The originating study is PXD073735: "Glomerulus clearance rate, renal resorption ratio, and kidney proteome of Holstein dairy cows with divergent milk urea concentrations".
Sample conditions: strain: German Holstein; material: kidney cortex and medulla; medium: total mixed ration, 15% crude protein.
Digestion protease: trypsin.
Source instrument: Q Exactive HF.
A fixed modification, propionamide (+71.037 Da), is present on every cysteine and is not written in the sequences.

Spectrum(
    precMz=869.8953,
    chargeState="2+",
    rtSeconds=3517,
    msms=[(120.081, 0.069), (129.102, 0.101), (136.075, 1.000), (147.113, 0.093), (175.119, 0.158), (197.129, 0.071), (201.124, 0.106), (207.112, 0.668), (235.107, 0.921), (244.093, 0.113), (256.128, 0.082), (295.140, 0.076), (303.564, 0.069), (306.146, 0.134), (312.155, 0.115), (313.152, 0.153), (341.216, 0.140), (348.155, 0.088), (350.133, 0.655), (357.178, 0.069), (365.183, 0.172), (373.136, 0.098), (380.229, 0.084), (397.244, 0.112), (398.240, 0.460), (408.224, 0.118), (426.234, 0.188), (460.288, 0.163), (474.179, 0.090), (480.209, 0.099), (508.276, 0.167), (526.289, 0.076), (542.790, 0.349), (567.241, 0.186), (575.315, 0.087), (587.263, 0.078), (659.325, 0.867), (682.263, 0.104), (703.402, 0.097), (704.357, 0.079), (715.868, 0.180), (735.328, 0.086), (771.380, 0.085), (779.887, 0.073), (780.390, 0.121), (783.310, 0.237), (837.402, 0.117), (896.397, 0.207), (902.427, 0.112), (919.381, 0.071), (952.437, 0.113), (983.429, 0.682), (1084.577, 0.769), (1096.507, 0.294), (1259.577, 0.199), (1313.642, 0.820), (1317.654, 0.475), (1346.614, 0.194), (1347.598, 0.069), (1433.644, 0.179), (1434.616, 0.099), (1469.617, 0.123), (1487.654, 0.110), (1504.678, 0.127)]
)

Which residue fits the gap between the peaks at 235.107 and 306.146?
Delta = 71.039; match: alanine (A) (residue mass 71.037).

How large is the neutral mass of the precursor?
1737.776 Da = 2 × (m/z − 1.00728).

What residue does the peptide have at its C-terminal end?
K, that is, lysine.

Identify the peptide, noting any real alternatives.
* YAASSYLSLTDSDW[+31.9898]K [0.90]

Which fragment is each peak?
129.102 y1-H2O; 136.075 Imm-Y; 147.113 y1; 201.124 internal LS; 207.112 a2; 235.107 b2; 306.146 b3; 348.155 y2-NH3; 365.183 y2; 480.209 b5; 567.241 y4; 682.263 y5; 783.310 y6; 896.397 y7; 983.429 y8; 1096.507 y9; 1259.577 b12; 1346.614 y11; 1433.644 y12; 1487.654 y13-NH3; 1504.678 y13

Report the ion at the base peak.
m/z 136.075 corresponds to Imm-Y, i.e. the immonium ion of tyrosine.

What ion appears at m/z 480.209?
m/z 480.209 is identified as b5, representing the first 5 residues (YAASS), charge 1+.